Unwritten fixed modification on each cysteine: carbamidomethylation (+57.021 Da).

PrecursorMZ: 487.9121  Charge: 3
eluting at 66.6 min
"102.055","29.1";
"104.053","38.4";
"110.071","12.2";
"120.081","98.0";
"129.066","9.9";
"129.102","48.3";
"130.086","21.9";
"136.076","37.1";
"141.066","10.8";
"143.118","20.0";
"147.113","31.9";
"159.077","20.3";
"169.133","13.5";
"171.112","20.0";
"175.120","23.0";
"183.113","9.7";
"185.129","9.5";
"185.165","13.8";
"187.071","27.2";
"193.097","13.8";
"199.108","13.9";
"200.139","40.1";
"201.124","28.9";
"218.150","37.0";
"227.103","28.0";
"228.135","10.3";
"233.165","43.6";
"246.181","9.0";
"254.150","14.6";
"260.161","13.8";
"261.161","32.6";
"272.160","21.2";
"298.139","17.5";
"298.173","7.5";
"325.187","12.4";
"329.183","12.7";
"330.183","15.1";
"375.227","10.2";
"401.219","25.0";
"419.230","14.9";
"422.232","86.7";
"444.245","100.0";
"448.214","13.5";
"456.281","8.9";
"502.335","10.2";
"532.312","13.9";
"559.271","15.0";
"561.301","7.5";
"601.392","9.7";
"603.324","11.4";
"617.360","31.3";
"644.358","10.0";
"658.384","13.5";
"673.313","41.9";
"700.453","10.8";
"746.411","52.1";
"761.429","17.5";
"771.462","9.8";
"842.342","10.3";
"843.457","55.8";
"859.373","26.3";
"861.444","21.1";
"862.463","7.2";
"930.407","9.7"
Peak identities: 147.113 [y1 +K], 218.150 [y2 +A], 444.245 [y4 +PE], 559.271 [y5 +D], 673.313 [y6 +N], 859.373 [y8 +GE], 930.407 [y9 +A], 261.161 [b2 +FL], 419.230 [b4 +SA], 532.312 [b5 +L], 129.102 [y1-H2O], 130.086 [y1-NH3], 200.139 [y2-H2O], 201.124 [y2-NH3], 329.183 [y3-H2O], 842.342 [y8-NH3], 330.183 [b3-H2O], 401.219 [b4-H2O], 233.165 [a2], 254.150 [internal LSA-H2O], 272.160 [internal LSA], 298.139 [internal PEA], 102.055 [imm. E], 120.081 [imm. F]
Plausible peptides:
1. FLSALAGENDPEAK | 99%
Modifications: none
Matched intensity: 50%
Bonds covered: 9 of 13
Taxon: Escherichia coli
Order taken from the database: F1-L2, S3-A4, G7-E8, P11-E12

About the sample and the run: The sample comes from Escherichia coli. The sample: strain: K-12; material: cell pellet; medium: M9 minimal medium with glucose. Proteolytic enzyme: trypsin. Setup: Q Exactive Plus, HCD.